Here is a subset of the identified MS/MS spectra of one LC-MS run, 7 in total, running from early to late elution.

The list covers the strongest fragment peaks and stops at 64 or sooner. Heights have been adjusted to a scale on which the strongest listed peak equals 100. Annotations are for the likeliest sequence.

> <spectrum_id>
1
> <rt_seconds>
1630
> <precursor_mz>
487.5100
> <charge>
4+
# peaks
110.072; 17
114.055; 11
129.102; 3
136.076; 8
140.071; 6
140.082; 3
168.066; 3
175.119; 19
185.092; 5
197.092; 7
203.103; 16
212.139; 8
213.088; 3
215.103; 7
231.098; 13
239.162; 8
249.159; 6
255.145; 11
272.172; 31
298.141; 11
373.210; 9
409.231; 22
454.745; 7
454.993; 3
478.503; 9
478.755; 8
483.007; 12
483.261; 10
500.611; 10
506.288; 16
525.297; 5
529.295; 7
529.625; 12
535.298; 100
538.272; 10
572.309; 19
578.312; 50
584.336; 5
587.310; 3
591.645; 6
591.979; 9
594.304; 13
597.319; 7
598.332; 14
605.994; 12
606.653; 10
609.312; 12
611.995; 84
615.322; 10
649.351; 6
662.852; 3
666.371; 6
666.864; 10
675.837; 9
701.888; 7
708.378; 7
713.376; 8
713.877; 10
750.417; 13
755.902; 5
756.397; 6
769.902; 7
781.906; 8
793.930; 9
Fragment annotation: 110.072 -> H immonium | 114.055 -> b1 | 175.119 -> y1 | 185.092 -> int(SP) | 197.092 -> b2-H2O | 203.103 -> int(TE-CO) | 213.088 -> int(TE-H2O) | 215.103 -> b2 | 231.098 -> int(TE) | 255.145 -> y2-NH3 | 272.172 -> y2 | 409.231 -> y3 | 483.007 -> precursor-H2O++++ | 483.261 -> precursor-H2O++++ M+1 | 506.288 -> y13+++ | 535.298 -> y14+++ | 538.272 -> y4 | 578.312 -> y15+++ | 591.645 -> b16+++ | 591.979 -> b16+++ M+1 | 609.312 -> y5 | 611.995 -> y16+++ | 666.371 -> y11-NH3++ | 701.888 -> y12-NH3++ | 708.378 -> y6 | 750.417 -> y13-NH3++ | 769.902 -> b14++ | 793.930 -> y14-NH3++
Potential peptides:
  [+42.0106]-ATESPATRRVQVAEHPR [99%]
Mods: acetylation on the N-terminus
Precursor mass error: +1.4 ppm
Matched intensity: 65%
Protein: N-acetylgalactosamine kinase (GALK2, Q01415)

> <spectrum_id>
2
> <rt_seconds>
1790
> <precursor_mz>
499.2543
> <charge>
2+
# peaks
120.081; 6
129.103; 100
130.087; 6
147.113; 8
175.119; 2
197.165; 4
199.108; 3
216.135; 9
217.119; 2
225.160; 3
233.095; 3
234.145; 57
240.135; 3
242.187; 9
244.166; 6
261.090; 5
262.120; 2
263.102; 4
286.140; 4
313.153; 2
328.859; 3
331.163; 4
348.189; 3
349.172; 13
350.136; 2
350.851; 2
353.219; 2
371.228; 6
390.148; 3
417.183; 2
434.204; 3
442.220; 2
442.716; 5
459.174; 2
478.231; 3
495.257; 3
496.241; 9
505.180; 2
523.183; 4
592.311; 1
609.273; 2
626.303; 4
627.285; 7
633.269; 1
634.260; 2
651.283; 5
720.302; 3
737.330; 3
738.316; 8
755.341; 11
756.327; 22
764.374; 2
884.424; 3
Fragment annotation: 120.081 -> F immonium | 129.103 -> y1-H2O | 130.087 -> y1-NH3 | 147.113 -> y1 | 216.135 -> y2-H2O | 217.119 -> y2-NH3 | 225.160 -> b2-NH3 | 233.095 -> int(EM-CO) | 234.145 -> y2 | 242.187 -> b2 | 261.090 -> int(EM) | 263.102 -> int(FN[+0.9840]) | 331.163 -> y3-H2O | 349.172 -> y3 | 350.136 -> int(FN[+0.9840]S) | 353.219 -> b3-H2O | 371.228 -> b3 | 434.204 -> y7-NH3++ | 442.716 -> y7++ | 478.231 -> y4-H2O | 496.241 -> y4 | 523.183 -> int(EMFN[+0.9840]) | 609.273 -> y5-H2O | 627.285 -> y5 | 738.316 -> y6-H2O | 756.327 -> y6 | 764.374 -> b6 | 884.424 -> y7
Potential peptides:
  LKEMFN[+0.9840]SK [99%]
Mods: deamidation on N6
Precursor mass error: -1.0 ppm
Matched intensity: 80%
Protein: N-acetylgalactosamine kinase (GALK2, Q01415)

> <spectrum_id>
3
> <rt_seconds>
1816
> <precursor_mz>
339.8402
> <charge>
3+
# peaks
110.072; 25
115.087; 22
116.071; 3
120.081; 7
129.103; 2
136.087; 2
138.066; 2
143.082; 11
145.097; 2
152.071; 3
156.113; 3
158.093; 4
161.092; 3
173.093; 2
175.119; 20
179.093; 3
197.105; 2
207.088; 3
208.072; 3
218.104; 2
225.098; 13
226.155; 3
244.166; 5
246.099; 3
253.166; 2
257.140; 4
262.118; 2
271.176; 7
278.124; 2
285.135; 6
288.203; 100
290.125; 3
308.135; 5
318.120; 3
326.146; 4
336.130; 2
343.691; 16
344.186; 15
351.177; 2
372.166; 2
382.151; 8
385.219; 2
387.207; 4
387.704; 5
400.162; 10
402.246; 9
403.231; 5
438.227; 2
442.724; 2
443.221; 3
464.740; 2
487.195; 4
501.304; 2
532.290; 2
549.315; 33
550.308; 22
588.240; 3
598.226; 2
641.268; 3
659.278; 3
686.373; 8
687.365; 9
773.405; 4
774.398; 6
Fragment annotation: 110.072 -> H immonium | 115.087 -> a2 | 120.081 -> F immonium | 143.082 -> b2 | 145.097 -> int(AT-CO) | 158.093 -> y1-NH3 | 173.093 -> int(AT) | 175.119 -> y1 | 271.176 -> y2-NH3 | 288.203 -> y2 | 344.186 -> y5++ | 387.704 -> y6++ | 403.231 -> y3 | 438.227 -> y7++ | 464.740 -> y8-H2O++ | 532.290 -> y4-H2O | 550.308 -> y4 | 687.365 -> y5 | 774.398 -> y6
Potential peptides:
  AATSHFN[+0.9840]IR [90%]
Mods: deamidation on N7
Precursor mass error: -5.1 ppm
Matched intensity: 56%
Protein: N-acetylgalactosamine kinase (GALK2, Q01415)

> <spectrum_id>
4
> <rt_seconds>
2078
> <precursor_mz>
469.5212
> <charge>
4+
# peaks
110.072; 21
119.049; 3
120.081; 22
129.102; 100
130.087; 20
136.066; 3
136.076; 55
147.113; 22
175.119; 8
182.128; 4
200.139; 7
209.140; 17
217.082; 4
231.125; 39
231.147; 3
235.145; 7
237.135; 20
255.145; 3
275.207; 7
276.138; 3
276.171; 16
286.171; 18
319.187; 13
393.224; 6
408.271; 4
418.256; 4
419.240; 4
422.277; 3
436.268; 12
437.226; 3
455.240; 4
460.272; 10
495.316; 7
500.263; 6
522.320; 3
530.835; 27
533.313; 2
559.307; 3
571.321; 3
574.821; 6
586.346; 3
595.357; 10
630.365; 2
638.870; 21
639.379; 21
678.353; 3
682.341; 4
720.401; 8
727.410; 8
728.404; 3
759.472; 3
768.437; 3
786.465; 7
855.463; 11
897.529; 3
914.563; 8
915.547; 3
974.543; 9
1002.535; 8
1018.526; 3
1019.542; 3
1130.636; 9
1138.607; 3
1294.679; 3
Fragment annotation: 110.072 -> H immonium | 120.081 -> F immonium | 129.102 -> y1-H2O | 130.087 -> y1-NH3 | 136.076 -> Y immonium | 147.113 -> y1 | 182.128 -> b2-H2O | 200.139 -> b2 | 209.140 -> int(HV-CO) | 217.082 -> int(SE) | 237.135 -> int(HV) | 275.207 -> y2 | 276.171 -> int(FK) | 319.187 -> b3-H2O | 408.271 -> a4 | 418.256 -> b4-H2O | 419.240 -> b4-NH3 | 422.277 -> y3 | 436.268 -> b4 | 495.316 -> y8++ | 522.320 -> y9-NH3++ | 530.835 -> y9++ | 533.313 -> y4-NH3 | 559.307 -> y14+++ | 586.346 -> y10-H2O++ | 595.357 -> y10++ | 630.365 -> y11-NH3++ | 638.870 -> y11++ | 720.401 -> y12++ | 727.410 -> b13++
Potential peptides:
  AKHVYSEAARVLQFKK [99%]
Mods: none
Precursor mass error: +1.6 ppm
Matched intensity: 66%
Protein: N-acetylgalactosamine kinase (GALK2, Q01415)

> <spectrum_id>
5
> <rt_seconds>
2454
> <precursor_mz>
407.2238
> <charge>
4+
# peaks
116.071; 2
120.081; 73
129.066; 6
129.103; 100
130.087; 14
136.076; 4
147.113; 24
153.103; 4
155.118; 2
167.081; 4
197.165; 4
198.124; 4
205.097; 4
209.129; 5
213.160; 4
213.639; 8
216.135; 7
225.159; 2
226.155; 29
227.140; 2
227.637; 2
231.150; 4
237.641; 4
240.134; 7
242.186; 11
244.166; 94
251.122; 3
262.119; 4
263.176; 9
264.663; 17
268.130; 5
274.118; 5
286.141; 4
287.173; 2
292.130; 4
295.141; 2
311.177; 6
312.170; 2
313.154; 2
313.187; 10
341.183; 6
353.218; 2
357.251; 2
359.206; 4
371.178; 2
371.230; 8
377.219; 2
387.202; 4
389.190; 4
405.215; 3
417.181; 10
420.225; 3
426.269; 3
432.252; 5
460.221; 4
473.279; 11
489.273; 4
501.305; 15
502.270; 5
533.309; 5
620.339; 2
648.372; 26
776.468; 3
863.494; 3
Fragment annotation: 120.081 -> F immonium | 129.103 -> y1-H2O | 130.087 -> y1-NH3 | 147.113 -> y1 | 198.124 -> int(SK-H2O) | 205.097 -> int(FG) | 213.639 -> y4-H2O++ | 216.135 -> int(SK) | 225.159 -> b2-NH3 | 226.155 -> y2-H2O | 227.140 -> y2-NH3 | 242.186 -> b2 | 244.166 -> y2 | 262.119 -> int(FN) | 274.118 -> int(FGS-H2O) | 292.130 -> int(FGS) | 353.218 -> b3-H2O | 357.251 -> y3 | 371.230 -> b3 | 405.215 -> int(FGSI) | 420.225 -> int(SKFG) | 426.269 -> y4-H2O | 432.252 -> y8++ | 489.273 -> y9++ | 501.305 -> y5 | 502.270 -> b4 | 648.372 -> y6 | 776.468 -> y7 | 863.494 -> y8
Potential peptides:
  LKEMFNSKFGSIPK [99%]
Mods: none
Precursor mass error: +0.9 ppm
Matched intensity: 74%
Protein: N-acetylgalactosamine kinase (GALK2, Q01415)

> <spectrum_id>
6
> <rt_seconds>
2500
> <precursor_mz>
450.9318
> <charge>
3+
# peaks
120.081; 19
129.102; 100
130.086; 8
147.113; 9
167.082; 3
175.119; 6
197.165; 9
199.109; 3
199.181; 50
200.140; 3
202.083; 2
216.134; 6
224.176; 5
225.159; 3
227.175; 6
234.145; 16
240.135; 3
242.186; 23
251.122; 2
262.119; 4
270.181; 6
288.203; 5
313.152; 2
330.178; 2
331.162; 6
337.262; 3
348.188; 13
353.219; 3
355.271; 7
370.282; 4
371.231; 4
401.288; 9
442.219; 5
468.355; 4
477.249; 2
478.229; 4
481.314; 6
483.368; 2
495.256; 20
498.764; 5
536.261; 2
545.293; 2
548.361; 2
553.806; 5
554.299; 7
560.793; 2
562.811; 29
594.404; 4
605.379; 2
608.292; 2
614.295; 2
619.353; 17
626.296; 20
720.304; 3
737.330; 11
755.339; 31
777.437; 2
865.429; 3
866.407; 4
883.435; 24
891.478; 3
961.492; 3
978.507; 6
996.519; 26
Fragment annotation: 120.081 -> F immonium | 129.102 -> y1-H2O | 130.086 -> y1-NH3 | 147.113 -> y1 | 199.181 -> a2 | 202.083 -> int(NS) | 216.134 -> y2-H2O | 227.175 -> b2 | 234.145 -> y2 | 242.186 -> int(LK) | 262.119 -> int(FN) | 330.178 -> y3-H2O | 331.162 -> y3-NH3 | 337.262 -> b3-H2O | 348.188 -> y3 | 353.219 -> int(LKE-H2O) | 355.271 -> b3 | 370.282 -> int(KLK) | 371.231 -> int(LKE) | 442.219 -> y7++ | 468.355 -> b4 | 477.249 -> y4-H2O | 478.229 -> y4-NH3 | 483.368 -> int(LKLK) | 495.256 -> y4 | 498.764 -> y8++ | 553.806 -> y9-H2O++ | 554.299 -> y9-NH3++ | 562.811 -> y9++ | 608.292 -> y5-H2O | 619.353 -> y10++ | 626.296 -> y5 | 737.330 -> y6-H2O | 755.339 -> y6 | 865.429 -> y7-H2O | 866.407 -> y7-NH3 | 883.435 -> y7 | 978.507 -> y8-H2O | 996.519 -> y8
Potential peptides:
  LLKLKEMFNSK [99%]
Mods: none
Precursor mass error: -0.4 ppm
Matched intensity: 85%
Protein: N-acetylgalactosamine kinase (GALK2, Q01415)

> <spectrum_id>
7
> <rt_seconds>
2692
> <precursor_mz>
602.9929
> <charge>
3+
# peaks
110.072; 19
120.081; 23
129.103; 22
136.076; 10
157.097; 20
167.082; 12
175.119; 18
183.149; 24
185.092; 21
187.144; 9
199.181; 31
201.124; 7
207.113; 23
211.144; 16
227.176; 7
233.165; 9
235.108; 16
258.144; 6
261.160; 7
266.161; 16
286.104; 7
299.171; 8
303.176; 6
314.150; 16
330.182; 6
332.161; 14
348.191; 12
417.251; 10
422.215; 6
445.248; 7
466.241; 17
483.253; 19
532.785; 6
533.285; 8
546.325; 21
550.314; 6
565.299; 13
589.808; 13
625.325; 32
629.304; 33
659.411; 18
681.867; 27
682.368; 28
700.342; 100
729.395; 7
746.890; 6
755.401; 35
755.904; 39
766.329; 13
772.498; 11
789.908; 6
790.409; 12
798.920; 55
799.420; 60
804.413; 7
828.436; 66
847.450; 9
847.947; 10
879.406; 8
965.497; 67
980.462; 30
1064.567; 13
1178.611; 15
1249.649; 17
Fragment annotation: 110.072 -> H immonium | 120.081 -> F immonium | 136.076 -> Y immonium | 157.097 -> int(PS-CO) | 167.082 -> int(PS-H2O) | 175.119 -> y1 | 183.149 -> a2 | 185.092 -> int(PS) | 207.113 -> int(SF-CO) | 211.144 -> b2 | 233.165 -> int(FL-CO) | 235.108 -> int(SF) | 261.160 -> int(FL) | 266.161 -> int(HK) | 299.171 -> int(LAN) | 303.176 -> y2 | 314.150 -> int(PSF-H2O) | 330.182 -> int(SFL-H2O) | 332.161 -> int(PSF) | 348.191 -> int(SFL) | 417.251 -> a4 | 422.215 -> int(ANVH) | 445.248 -> b4 | 466.241 -> y3 | 483.253 -> y7++ | 532.785 -> y8++ | 533.285 -> y8++ M+1 | 565.299 -> y14+++ | 589.808 -> y9++ | 625.325 -> y10++ | 629.304 -> y4 | 681.867 -> y11++ | 682.368 -> y11++ M+1 | 700.342 -> y5 | 746.890 -> y12-NH3++ | 755.401 -> y12++ | 755.904 -> y12++ M+1 | 789.908 -> y13-H2O++ | 790.409 -> y13-NH3++ | 798.920 -> y13++ | 799.420 -> y13++ M+1 | 828.436 -> y6 | 847.450 -> y14++ | 847.947 -> y14++ M+1 | 965.497 -> y7 | 1064.567 -> y8 | 1178.611 -> y9 | 1249.649 -> y10
Potential peptides:
  LPSFLANVHKAYYQR [99%]
Mods: none
Precursor mass error: -0.5 ppm
Matched intensity: 83%
Protein: N-acetylgalactosamine kinase (GALK2, Q01415)

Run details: Origin (species): Homo sapiens. The peptides come from proteins digested with trypsin. Fragmentation type: HCD.